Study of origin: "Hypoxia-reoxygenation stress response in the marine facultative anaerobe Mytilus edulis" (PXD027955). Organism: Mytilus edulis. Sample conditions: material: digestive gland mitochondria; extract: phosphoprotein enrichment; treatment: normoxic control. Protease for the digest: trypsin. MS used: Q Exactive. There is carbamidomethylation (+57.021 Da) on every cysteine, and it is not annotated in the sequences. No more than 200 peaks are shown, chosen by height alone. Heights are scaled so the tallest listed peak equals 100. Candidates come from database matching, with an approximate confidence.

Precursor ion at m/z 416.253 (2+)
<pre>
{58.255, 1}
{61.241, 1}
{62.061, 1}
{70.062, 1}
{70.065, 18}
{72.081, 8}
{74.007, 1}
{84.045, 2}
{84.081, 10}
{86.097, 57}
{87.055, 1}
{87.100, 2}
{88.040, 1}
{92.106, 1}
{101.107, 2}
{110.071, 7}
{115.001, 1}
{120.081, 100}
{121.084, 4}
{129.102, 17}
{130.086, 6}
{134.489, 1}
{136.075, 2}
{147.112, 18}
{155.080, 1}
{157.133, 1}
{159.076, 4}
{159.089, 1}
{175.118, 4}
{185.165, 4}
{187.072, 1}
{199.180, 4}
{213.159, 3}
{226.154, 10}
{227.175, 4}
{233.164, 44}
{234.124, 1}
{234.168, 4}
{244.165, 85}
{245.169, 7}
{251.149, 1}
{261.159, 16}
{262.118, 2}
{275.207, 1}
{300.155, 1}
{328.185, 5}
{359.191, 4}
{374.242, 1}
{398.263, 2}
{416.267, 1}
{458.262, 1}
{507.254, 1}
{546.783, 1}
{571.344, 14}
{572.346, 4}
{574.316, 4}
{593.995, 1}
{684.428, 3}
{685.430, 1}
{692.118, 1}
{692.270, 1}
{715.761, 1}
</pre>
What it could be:
- FLLVDPK: 0.99
Molecular formula: C41H66N8O10
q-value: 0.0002
Fragment assignments:
70.07  P immonium
72.08  V immonium
84.08  K-NH3 immonium
86.10  L/I immonium
87.10  L/I immonium isotope
88.04  D immonium
101.11  K immonium
120.08  F immonium
121.08  F immonium isotope
129.10  y1-H2O
130.09  y1-NH3
147.11  y1
185.17  internal LV-CO
199.18  internal LL-CO
213.16  internal LV
226.15  y2-H2O
227.18  internal LL
233.16  a2
234.17  a2 isotope
244.17  y2
245.17  y2 isotope
261.16  b2
328.19  internal LVD
359.19  y3
374.24  b3
458.26  y4
571.34  y5
572.35  y5 isotope
684.43  y6
685.43  y6 isotope